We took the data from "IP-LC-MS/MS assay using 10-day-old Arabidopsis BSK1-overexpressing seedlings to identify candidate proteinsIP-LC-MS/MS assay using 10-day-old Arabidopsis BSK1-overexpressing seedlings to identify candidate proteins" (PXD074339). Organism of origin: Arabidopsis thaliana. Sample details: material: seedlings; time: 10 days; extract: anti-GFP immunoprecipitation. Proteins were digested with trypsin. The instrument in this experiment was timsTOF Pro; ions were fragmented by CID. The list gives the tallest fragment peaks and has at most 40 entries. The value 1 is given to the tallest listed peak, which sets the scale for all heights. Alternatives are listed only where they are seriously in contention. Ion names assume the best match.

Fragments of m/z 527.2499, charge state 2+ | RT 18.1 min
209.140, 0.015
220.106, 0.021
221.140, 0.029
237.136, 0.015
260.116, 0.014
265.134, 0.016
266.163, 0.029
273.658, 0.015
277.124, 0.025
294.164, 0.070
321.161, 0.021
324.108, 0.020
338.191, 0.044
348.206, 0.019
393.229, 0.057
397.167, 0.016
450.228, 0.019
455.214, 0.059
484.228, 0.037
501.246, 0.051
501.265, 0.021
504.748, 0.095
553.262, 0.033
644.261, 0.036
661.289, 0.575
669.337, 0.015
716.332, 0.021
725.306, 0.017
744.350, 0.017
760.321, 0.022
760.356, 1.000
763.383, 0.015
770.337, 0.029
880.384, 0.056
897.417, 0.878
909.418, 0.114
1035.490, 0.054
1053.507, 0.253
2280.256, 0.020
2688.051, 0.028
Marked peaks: 338.191 y2, 501.246 y3, 661.289 y4, 760.356 y5, 897.417 y6, 294.164 b2, 393.229 b3, 553.262 b4, 716.332 b5, 321.161 y2-17, 484.228 y3-17, 644.261 y4-17, 880.384 y6-17, 266.163 a2, 1053.507 prec, 237.136 internal HV, 324.108 internal C(cam)Y
Proposed peptide: (cam)-VHVC(cam)YYR
ID confidence: 90%
Not ruled out: none
Calculated monoisotopic mass: 1052.4862 Da | Matched intensity: 82% | Cleavages seen: 5 of 6 | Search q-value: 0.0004 | Measured neutral mass: 1052.485 Da